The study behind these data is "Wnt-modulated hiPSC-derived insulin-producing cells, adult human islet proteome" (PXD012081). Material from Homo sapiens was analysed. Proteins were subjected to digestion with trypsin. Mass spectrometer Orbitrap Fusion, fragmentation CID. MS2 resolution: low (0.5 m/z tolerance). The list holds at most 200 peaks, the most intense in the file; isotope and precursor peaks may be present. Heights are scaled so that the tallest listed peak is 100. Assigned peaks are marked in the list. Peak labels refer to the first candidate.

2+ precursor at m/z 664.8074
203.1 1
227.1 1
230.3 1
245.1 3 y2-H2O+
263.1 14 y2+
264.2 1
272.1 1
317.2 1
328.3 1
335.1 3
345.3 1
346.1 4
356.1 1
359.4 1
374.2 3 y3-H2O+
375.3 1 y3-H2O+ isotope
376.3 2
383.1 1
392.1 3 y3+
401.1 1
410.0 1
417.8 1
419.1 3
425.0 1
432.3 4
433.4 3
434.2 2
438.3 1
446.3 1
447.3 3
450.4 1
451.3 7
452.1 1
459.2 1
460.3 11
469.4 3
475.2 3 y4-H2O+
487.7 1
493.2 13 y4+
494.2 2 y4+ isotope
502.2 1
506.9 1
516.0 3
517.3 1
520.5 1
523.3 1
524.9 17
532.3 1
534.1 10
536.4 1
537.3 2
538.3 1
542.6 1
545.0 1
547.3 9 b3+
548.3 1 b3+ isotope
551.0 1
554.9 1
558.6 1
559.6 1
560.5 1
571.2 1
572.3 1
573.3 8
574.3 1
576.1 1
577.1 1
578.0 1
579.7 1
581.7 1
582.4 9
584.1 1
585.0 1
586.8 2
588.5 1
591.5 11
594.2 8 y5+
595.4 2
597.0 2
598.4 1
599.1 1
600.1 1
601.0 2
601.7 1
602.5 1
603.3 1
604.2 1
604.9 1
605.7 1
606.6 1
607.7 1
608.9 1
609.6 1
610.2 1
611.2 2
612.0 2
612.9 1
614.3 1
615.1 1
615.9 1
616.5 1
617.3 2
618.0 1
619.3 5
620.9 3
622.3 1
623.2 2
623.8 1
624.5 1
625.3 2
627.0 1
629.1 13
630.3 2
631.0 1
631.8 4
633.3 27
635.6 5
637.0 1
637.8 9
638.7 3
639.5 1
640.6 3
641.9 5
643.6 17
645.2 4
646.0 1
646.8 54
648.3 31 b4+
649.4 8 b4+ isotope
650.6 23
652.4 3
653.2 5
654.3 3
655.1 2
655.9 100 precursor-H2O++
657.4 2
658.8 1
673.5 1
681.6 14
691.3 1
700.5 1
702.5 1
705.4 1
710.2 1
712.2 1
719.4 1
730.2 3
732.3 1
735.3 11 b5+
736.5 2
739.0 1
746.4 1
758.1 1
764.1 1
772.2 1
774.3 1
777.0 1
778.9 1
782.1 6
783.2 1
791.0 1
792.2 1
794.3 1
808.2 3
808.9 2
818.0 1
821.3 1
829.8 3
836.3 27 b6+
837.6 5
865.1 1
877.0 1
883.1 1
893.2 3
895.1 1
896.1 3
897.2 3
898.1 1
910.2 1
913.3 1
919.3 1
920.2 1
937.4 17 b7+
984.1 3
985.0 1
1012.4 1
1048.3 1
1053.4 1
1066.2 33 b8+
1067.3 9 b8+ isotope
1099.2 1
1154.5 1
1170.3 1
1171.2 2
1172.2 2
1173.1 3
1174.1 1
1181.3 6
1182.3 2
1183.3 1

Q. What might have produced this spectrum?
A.
#1 [+229.1629]-GM[+15.9949]LTSTTEDE	0.99

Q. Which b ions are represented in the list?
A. b3, b4, b5, b6, b7 and b8.

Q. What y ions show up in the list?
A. y2, y3, y4 and y5.

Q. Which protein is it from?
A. Phosphatidate cytidylyltransferase 2 (CDS2, O95674), residues 436 to 445.

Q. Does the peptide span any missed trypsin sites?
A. No missed sites.